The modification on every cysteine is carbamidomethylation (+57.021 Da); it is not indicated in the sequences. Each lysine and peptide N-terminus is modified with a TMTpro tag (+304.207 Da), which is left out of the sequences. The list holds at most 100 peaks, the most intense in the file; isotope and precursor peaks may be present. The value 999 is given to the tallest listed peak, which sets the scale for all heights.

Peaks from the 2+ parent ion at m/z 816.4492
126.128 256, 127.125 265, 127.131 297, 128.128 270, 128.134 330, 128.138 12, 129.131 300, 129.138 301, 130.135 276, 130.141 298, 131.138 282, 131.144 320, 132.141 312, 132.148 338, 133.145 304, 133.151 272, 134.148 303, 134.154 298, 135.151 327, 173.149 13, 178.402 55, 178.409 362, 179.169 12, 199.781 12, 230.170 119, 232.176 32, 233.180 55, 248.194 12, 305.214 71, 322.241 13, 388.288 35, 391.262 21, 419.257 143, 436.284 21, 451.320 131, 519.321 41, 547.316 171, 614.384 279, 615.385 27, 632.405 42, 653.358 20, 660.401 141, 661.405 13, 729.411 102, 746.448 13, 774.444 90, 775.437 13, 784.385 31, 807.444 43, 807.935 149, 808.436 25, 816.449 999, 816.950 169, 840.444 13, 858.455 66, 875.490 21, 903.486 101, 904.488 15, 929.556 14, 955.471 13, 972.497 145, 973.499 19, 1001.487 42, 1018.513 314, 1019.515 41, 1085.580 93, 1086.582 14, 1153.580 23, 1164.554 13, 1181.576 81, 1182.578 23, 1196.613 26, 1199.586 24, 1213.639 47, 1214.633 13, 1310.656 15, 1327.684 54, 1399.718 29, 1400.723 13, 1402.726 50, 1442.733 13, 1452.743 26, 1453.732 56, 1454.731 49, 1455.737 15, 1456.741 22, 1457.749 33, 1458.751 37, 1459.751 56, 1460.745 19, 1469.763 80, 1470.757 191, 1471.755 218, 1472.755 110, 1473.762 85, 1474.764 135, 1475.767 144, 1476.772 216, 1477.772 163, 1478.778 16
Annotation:
816.449 → p++
132.148 → reporter ion
128.134 → reporter ion
135.151 → reporter ion
131.144 → reporter ion
1018.513 → b6+
132.141 → reporter ion
133.145 → reporter ion
134.148 → reporter ion
129.138 → reporter ion
129.131 → reporter ion
130.141 → reporter ion
134.154 → reporter ion
127.131 → reporter ion
131.138 → reporter ion
614.384 → y2+
130.135 → reporter ion
133.151 → reporter ion
128.128 → reporter ion
127.125 → reporter ion
126.128 → reporter ion
547.316 → b2+
816.950 → p++ iso1
807.935 → p-NH3++
972.497 → y5+
419.257 → b1+
660.401 → b3+
451.320 → y1+
729.411 → y3+
903.486 → b5+
1085.580 → y6+
774.444 → b4+
1181.576 → b7+
305.214 → cleaved tag
858.455 → y4+
1213.639 → y7+
807.444 → p-H2O++
632.405 → a3+
1001.487 → b6-NH3+
1019.515 → b6+ iso1
519.321 → a2+
615.385 → y2+ iso1
1196.613 → y7-NH3+
808.436 → p-NH3++ iso1
1153.580 → a7+
1182.578 → b7+ iso1
875.490 → a5+
391.262 → a1+
973.499 → y5+ iso1
904.488 → b5+ iso1
1086.582 → y6+ iso1
955.471 → y5-NH3+
840.444 → y4-H2O+
1214.633 → y7+ iso1
746.448 → a4+
661.405 → b3+ iso1
1164.554 → b7-NH3+
128.138 → reporter ion
Candidate sequences:
1. NQLNEDYK (99%)
Mods: only the fixed ones | Elemental formula: C59[13C]14H116N14[15N]4O23 | Precursor mass error: +1.6 ppm | Explained intensity: 77% | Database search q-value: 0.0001 | Measured neutral mass: 1630.884 Da

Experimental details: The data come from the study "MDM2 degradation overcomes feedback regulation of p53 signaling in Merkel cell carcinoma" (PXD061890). Organism: Homo sapiens. The proteins underwent trypsin digestion. Acquisition details: instrument Orbitrap Fusion Lumos, fragmentation HCD.